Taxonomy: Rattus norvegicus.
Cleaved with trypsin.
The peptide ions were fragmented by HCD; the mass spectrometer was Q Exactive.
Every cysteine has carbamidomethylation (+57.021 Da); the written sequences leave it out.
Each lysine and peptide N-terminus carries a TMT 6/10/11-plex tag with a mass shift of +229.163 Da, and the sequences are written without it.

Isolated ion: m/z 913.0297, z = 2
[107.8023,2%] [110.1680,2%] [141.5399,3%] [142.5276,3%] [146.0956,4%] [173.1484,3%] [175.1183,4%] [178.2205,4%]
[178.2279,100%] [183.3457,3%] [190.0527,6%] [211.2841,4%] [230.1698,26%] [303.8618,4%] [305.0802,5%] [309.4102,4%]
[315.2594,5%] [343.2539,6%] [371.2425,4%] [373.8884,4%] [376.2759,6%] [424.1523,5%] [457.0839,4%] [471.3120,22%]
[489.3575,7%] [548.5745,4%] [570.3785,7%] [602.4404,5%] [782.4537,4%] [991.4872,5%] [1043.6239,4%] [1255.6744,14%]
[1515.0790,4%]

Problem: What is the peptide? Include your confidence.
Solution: IQVPDYYDIIK
Assignment confidence: 0.99

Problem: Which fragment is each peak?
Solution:
376.2759 y1
489.3575 y2
602.4404 y3
1255.6744 y8
343.2539 b1
471.3120 b2
570.3785 b3
782.4537 b5
315.2594 a1
230.1698 intact tag

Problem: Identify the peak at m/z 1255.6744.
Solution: The peak at m/z 1255.6744 is assigned to y8, which represents the last 8 residues (PDYYDIIK), charge 1+.

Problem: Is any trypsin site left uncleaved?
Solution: None were missed.